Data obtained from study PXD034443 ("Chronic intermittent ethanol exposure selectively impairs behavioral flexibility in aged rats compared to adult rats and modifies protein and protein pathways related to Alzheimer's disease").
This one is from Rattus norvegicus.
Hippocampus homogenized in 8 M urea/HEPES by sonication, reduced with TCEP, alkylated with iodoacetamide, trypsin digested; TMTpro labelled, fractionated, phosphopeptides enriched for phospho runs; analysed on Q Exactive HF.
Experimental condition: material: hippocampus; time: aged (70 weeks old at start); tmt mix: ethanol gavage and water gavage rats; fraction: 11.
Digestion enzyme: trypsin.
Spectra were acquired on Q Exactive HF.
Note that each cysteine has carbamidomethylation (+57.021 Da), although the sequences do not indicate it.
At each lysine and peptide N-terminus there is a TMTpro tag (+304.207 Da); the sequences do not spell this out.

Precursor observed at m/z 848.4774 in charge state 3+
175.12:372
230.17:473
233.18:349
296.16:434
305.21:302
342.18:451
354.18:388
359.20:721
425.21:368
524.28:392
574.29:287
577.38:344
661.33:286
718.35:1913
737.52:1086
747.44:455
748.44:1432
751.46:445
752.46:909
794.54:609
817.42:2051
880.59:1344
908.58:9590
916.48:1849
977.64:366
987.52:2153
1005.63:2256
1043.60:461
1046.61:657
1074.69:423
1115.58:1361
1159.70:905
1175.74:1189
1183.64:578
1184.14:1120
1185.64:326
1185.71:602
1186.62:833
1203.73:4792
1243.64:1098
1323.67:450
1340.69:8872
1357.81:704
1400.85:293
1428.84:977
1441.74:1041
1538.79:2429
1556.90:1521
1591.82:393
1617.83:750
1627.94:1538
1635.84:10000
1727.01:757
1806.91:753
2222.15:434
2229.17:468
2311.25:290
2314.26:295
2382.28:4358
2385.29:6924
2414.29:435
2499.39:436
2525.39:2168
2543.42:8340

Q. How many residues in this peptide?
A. Residue count: 20.

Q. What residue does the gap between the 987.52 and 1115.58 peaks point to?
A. Gap of 128.06 observed, consistent with residue mass 128.06 for glutamine (Q).

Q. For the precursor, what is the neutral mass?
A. 2542.410 Da, which is the difference m/z − 1.00728 multiplied by 3.

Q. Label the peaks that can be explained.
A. 175.12 is y1; 296.16 is internal PPT; 305.21 is cleaved tag; 342.18 is y3-NH3; 354.18 is internal PGAQ; 359.20 is y3; 425.21 is internal PGAQA; 524.28 is internal PGAQAV; 574.29 is y5; 661.33 is y6; 718.35 is y7; 737.52 is b1; 794.54 is b2; 817.42 is y8; 880.59 is a3; 908.58 is b3; 916.48 is y9; 977.64 is a4; 987.52 is y10; 1005.63 is b4; 1115.58 is y11; 1175.74 is a6; 1185.71 is b6-H2O; 1186.62 is y12; 1203.73 is b6; 1243.64 is y13; 1323.67 is y14-NH3; 1340.69 is y14; 1357.81 is b8; 1400.85 is a9; 1428.84 is b9; 1441.74 is y15; 1538.79 is y16; 1556.90 is b10; 1617.83 is y17-H2O; 1627.94 is b11; 1635.84 is y17; 1727.01 is b12; 1806.91 is y19; 2543.42 is precursor

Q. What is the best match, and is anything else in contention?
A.
  KGNPPTPGAQAVVGSSQPSR 0.99

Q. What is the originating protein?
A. RING-type E3 ubiquitin transferase (Zfp598, D3ZR64), residues 507 to 526.